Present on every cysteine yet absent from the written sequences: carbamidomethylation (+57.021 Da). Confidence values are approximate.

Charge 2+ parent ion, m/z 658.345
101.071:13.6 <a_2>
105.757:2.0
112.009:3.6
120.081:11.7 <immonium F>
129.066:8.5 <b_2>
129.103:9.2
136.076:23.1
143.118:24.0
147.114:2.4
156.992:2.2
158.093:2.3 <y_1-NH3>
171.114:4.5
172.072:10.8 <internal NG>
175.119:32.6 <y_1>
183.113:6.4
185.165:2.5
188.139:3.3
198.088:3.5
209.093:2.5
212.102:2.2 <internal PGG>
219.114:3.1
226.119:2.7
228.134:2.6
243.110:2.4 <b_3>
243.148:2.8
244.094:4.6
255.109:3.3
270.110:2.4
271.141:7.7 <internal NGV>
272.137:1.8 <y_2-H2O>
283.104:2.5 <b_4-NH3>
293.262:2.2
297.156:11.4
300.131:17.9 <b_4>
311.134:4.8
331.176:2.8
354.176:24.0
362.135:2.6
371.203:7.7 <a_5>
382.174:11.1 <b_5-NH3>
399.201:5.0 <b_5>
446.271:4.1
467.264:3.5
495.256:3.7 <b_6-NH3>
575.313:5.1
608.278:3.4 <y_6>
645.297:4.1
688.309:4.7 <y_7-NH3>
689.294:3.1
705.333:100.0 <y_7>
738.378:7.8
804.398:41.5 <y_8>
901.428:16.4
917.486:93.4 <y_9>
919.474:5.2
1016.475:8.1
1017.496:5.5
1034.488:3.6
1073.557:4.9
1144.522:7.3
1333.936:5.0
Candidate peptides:
  GANGVIVPGGFGDR, probability 0.99
Formula: C57H90N18O18; Backbone bonds with an ion: 8 of 13; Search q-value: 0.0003
Probable second peptide in the scan: AVQDYYESLAR [z=2] - b_2 171.114 | y_4 446.271 | y_5 575.313 | y_6 738.378 | y_8 1016.475 | y_9 1144.522

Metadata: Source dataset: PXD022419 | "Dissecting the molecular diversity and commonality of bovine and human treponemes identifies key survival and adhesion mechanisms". Conditions of this sample: organism: Treponema pedis; material: cell pellet. Protease: trypsin. Mass spectrometer used: Q Exactive.